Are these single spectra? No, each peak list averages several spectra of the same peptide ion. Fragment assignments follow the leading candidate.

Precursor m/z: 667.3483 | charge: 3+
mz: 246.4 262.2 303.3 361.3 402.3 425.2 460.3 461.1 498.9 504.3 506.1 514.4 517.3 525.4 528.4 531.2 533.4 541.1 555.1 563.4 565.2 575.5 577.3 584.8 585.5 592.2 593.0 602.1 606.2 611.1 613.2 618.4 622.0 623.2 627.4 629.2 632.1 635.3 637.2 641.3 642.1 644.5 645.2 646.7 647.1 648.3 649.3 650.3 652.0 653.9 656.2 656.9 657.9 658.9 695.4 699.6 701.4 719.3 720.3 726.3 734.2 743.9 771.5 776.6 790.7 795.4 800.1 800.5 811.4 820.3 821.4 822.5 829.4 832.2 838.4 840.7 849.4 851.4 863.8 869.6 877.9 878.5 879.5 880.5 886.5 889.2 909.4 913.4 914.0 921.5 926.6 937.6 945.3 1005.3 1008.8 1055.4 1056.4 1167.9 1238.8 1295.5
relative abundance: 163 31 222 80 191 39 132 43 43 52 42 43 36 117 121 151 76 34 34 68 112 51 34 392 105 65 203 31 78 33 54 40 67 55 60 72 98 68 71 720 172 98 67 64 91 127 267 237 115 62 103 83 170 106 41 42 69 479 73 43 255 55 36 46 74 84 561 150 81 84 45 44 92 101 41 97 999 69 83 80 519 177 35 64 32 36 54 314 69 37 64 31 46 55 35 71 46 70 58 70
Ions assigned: 849.4 = b16²⁺; 641.3 = b12²⁺; 800.1 = b15²⁺; 877.9 = b17²⁺; 719.3 = y7; 584.8 = b11²⁺; 913.4 = b18²⁺; 303.3 = y3; 402.3 = y4; 246.4 = y2; 531.2 = b5; 460.3 = b4; 528.4 = b10²⁺; 840.7 = b16-H2O²⁺; 361.3 = b3; 533.4 = y5; 720.3 = y7+i; 701.4 = y7-H2O; 926.6 = b9; 461.1 = b4+i; 262.2 = b2
Candidates, best first:
1. M[+15.9949]NVVAPNLAELIGEMVGAR, firm
Modifications: oxidation on M1
Monoisotopic mass: 1999.0231 Da
Protein: Nucleolar protein 56 (nop56, O94514)
Residues: 292-310
Order taken from the database: M1-N2, P6-A9, G13-E14

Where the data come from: organism=Schizosaccharomyces pombe. How were the ions fragmented? By CID. Expect fragment mass errors of up to 0.5 m/z.